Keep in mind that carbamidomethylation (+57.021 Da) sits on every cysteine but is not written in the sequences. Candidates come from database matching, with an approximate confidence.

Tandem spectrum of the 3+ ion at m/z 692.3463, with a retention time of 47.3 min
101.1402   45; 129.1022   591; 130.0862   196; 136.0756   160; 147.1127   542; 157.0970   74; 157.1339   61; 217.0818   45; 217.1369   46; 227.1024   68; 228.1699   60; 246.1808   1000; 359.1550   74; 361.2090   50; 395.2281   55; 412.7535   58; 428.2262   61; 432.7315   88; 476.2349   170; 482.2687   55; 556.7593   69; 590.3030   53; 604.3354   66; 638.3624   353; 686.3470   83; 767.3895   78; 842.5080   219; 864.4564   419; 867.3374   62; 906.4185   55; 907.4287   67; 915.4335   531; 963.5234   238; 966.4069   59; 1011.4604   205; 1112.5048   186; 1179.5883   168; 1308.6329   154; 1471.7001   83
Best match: SPSRPLPEVTDEYKN[Deamidated]DVK
Probability correct: 98%
Elemental formula: C90H143N23O33; Theoretical neutral mass: 2074.0219 Da; Explained intensity: 90%; Source protein: Lupus La protein homolog (Ssb, P32067); Location: 92-109; Organism: Mus musculus; Observed mass: 2074.017 Da; Order taken from the database: S1-R4, P5-L6, P7-E8
What each peak is: y1-H2O at 129.1022, y1-NH3 at 130.0862, Y immonium at 136.0756, y1 at 147.1127, a2 at 157.0970, int. TD at 217.0818, int. PE at 227.1024, y2-H2O at 228.1699, y2 at 246.1808, int. KN[Deamidated]D at 359.1550, y3 at 361.2090, b4 at 428.2262, b8++ at 432.7315, y4 at 476.2349, b9++ at 482.2687, y9++ at 556.7593, b11++ at 590.3030, y5 at 604.3354, b6 at 638.3624, precursor-H2O+++ at 686.3470, y6 at 767.3895, b8 at 864.4564, b16-H2O++ at 906.4185, b16++ at 915.4335, b9 at 963.5234, y8 at 1011.4604, y9 at 1112.5048, b11 at 1179.5883, b12 at 1308.6329, b13 at 1471.7001

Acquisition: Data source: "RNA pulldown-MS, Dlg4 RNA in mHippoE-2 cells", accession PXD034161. Organism: Mus musculus. Sample details: strain: mHippoE-2; material: hippocampal cell line lysate; extract: RNA pulldown, streptavidin-agarose, biotin elution. Cleavage enzyme: trypsin. The instrument used was Q Exactive HF.